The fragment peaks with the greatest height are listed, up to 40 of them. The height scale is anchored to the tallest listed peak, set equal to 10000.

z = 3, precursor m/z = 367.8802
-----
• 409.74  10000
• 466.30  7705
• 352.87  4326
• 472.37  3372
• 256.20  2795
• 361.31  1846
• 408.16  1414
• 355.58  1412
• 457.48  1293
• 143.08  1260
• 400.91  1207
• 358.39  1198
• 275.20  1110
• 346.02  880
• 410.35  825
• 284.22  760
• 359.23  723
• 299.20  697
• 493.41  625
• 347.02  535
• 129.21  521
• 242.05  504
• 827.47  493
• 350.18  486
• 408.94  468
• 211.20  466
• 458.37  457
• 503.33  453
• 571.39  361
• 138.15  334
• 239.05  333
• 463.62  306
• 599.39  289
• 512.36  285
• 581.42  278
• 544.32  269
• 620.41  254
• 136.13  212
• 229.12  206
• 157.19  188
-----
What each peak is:
275.20: y2
138.15: y2++
503.33: y4
409.74: y8++
466.30: y9++
284.22: b2
512.36: b5
599.39: b6
827.47: b8
400.91: y8-H2O++
457.48: y9-H2O++
581.42: b6-H2O
143.08: a1
256.20: a2
Top candidate: (+57.02)-ILGNGSLDKK
How sure: 0.70
Next best: other (0.30)

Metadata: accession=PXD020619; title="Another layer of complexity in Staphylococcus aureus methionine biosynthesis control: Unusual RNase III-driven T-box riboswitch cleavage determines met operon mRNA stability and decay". Species: Staphylococcus aureus subsp. aureus str. Newman. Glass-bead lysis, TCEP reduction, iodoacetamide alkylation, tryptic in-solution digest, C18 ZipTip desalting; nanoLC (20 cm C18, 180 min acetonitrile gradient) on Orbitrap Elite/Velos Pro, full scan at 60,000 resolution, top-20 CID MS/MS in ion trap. The sample: strain: Newman; material: cells; medium: chemically defined medium without methionine; treatment: methionine addition after methionine deprivation; dose: 10 mM methionine. Proteolysis was carried out with trypsin. Fragment m/z values are accurate only to about 0.5.